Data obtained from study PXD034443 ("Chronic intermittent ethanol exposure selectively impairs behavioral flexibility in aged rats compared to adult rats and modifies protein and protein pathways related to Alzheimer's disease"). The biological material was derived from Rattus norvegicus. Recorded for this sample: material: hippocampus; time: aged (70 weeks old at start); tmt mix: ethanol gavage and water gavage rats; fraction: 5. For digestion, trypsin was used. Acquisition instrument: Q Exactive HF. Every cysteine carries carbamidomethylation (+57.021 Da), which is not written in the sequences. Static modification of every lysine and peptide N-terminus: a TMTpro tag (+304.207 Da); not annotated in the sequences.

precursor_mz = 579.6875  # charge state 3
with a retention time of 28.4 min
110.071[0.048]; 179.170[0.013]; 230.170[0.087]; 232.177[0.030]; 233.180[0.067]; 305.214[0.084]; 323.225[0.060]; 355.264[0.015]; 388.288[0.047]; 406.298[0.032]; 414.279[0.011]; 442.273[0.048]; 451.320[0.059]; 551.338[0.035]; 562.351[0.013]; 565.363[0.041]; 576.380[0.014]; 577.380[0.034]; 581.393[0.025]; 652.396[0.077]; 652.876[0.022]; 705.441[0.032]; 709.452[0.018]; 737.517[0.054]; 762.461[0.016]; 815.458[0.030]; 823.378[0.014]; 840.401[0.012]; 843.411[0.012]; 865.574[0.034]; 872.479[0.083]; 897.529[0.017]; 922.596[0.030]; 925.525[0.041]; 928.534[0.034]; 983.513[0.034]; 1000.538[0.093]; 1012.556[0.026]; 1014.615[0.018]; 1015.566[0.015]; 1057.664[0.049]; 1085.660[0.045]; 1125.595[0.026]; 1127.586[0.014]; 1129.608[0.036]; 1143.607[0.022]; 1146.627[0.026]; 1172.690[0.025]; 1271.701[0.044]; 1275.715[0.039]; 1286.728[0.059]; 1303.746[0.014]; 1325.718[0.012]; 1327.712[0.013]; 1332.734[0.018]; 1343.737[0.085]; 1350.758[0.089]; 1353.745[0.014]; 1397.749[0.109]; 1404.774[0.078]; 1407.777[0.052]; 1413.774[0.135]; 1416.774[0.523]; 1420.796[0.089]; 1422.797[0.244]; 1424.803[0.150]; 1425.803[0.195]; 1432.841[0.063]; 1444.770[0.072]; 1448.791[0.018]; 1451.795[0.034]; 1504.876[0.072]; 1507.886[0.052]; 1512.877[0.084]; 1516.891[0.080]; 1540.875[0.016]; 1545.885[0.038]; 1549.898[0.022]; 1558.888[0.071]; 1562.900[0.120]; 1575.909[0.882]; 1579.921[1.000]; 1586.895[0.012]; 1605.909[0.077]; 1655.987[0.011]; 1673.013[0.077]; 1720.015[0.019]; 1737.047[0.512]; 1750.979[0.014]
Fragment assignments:
* 451.32 = y1
* 565.36 = y2
* 652.40 = y3
* 815.46 = y4
* 872.48 = y5
* 1000.54 = y6
* 737.52 = b1
* 865.57 = b2
* 922.60 = b3
* 1085.66 = b4
* 1172.69 = b5
* 1286.73 = b6
* 983.51 = y6-NH3
* 1057.66 = a4
* 1737.05 = prec
* 305.21 = whole tag
Peptide call: KQGYSNK
Posterior probability: 0.90
Calculated monoisotopic mass: 1736.0403 Da | Mass error: +0.2 ppm | Share of listed intensity explained: 19% | Bonds covered: 6 of 6 | From protein: Syntaxin binding protein 5L (Stxbp5l, D3ZU84) | Taxon: Rattus norvegicus | Neutral mass: 1736.041 Da